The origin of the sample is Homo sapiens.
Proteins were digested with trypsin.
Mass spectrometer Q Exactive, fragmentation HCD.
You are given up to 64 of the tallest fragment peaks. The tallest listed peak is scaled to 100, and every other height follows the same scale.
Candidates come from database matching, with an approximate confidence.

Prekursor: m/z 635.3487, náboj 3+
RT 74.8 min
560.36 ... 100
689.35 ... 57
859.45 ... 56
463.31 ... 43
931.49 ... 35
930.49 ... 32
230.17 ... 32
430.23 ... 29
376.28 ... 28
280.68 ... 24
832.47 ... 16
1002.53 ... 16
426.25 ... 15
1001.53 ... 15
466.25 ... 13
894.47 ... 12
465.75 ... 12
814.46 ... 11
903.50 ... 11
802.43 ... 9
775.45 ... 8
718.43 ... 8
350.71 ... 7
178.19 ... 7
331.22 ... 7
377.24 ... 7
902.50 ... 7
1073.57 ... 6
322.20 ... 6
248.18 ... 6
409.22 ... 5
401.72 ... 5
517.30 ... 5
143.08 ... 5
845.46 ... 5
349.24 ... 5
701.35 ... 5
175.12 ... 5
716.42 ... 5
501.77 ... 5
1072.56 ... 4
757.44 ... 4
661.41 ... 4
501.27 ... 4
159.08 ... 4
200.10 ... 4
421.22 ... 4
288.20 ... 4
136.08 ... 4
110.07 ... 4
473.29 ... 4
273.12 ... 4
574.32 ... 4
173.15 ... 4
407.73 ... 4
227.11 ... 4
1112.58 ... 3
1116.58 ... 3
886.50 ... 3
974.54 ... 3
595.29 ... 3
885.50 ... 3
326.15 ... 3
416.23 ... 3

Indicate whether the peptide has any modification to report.
Yes. Present: a TMT 6/10/11-plex tag on the N-terminus and a TMT 6/10/11-plex tag on K16.

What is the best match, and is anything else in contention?
[TMT6plex]-TWGDLGAAAGGGTPSK[TMT6plex]
Reliability: confident, 99%
Other candidates: -

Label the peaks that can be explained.
376.28 [y1] | 463.31 [y2] | 560.36 [y3] | 280.68 [y3^2] | 661.41 [y4] | 718.43 [y5] | 775.45 [y6] | 832.47 [y7] | 331.22 [b1] | 517.30 [b2] | 574.32 [b3] | 689.35 [b4] | 802.43 [b5] | 859.45 [b6] | 930.49 [b7] | 1001.53 [b8] | 1072.56 [b9] | 322.20 [y4-H2O^2] | 350.71 [y5-H2O^2] | 757.44 [y6-H2O] | 814.46 [y7-H2O] | 407.73 [y7-H2O^2] | 885.50 [y8-H2O] | 902.50 [a7] | 143.08 [internal AA] | 159.08 [internal GT] | 200.10 [internal GAA] | 273.12 [internal GGGT] | 230.17 [intact tag] | 886.50 [y8-H2O iso1] | 931.49 [b7 iso1] | 1002.53 [b8 iso1]

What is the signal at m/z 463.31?
The peak at m/z 463.31 is assigned to y2, which represents the last 2 residues (SK), charge 1+.

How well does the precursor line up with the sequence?
The theoretical m/z is 635.3475, which gives an error of +2.0 ppm.

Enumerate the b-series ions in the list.
b1, b2, b3, b4, b5, b6, b7, b8 and b9.